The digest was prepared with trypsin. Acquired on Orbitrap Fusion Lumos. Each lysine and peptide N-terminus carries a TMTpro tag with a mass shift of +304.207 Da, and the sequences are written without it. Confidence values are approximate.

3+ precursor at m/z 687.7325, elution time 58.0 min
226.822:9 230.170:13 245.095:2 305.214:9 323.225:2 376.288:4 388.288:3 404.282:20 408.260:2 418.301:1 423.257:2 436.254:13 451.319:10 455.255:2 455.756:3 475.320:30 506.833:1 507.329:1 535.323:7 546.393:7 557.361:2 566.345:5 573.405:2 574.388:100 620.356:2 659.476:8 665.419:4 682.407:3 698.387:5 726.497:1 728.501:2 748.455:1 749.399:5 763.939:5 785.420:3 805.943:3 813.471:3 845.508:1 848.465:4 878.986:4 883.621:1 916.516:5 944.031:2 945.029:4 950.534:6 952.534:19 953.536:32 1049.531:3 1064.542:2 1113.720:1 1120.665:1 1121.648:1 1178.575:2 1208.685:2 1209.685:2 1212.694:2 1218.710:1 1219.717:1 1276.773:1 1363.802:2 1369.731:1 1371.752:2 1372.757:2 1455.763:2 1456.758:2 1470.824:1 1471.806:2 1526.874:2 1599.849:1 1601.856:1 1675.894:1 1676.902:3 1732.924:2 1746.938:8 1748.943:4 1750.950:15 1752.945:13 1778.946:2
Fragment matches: 451.32 y1 +K | 883.62 y2 +K | 506.83 y3++ +E | 1113.72 y4 +T | 557.36 y4++ | 1276.77 y5 +Y | 1363.80 y6 +S | 682.41 y6++ | 1526.87 y7 +Y | 763.94 y7++ | 813.47 y8++ +V | 436.25 b1 +M | 535.32 b2 +V | 698.39 b3 +Y | 785.42 b4 +S | 1049.53 b6 +YT | 1178.58 b7 +E | 805.94 b8++ +K | 408.26 a1 | 507.33 a2 | 305.21 tag ion
Putative IDs:
1. MVYSYTEKK (0.99)
Mods: only the fixed ones
Mass error: -2.0 ppm
Cleavages seen: 8 of 8
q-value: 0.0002
Likely co-fragmented peptide: LSDEVTDSPM(ox)VDK, 3+, precursor 687.36. Ions: 566.35 y2 | 620.36 b3 | 665.42 y3 | 749.40 b4 | 848.47 b5 | 1064.54 b7